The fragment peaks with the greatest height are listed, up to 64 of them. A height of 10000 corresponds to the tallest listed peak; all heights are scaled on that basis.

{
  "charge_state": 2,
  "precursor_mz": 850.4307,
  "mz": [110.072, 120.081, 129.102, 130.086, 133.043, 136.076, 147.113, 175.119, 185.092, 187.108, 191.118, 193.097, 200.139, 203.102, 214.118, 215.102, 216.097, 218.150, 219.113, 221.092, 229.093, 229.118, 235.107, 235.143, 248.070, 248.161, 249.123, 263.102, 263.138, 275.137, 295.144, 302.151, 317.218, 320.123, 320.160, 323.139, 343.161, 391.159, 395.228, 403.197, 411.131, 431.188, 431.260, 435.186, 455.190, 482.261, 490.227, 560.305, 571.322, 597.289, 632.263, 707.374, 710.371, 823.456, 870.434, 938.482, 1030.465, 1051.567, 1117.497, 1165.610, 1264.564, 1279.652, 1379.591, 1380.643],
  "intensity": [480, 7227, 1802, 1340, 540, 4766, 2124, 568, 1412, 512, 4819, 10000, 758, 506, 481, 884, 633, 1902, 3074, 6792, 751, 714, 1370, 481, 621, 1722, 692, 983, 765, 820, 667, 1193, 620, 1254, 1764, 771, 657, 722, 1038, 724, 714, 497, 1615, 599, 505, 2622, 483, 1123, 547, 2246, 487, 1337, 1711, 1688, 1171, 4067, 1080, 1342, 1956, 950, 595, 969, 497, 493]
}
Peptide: AFTTNNIDLLDSFTK 99%
Mods: none
Chemical formula: C76H118N18O26
Calculated mass: 1698.8465 Da
Bond coverage: 13 of 14
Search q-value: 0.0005
Measured neutral mass: 1698.847 Da
Order taken from the database: A1-F2
Ions assigned: 120.081 (Imm-F); 129.102 (y1-H2O); 130.086 (y1-NH3); 147.113 (y1); 185.092 (internal TT-H2O); 191.118 (a2); 203.102 (internal TT); 216.097 (internal TN); 219.113 (b2); 229.093 (internal NN); 229.118 (internal ID); 235.107 (internal SF); 248.161 (y2); 249.123 (internal FT); 302.151 (b3-H2O); 320.160 (b3); 343.161 (internal NID); 395.228 (y3); 403.197 (b4-H2O); 431.188 (internal TTNN); 482.261 (y4); 597.289 (y5); 632.263 (b6-NH3); 710.371 (y6); 823.456 (y7); 938.482 (y8); 1051.567 (y9); 1165.610 (y10); 1279.652 (y11)

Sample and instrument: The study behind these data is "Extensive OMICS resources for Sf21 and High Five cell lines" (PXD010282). The study covers Spodoptera frugiperda and Trichoplusia ni. The sample: strain: Sf21; material: cells; extract: tryptic peptides, high pH reversed-phase prefractionated; method: MaxQuant Andromeda peak list, HCD FTMS. The enzyme used for digestion was trypsin. Note that fragments of known charge are reported as if singly charged.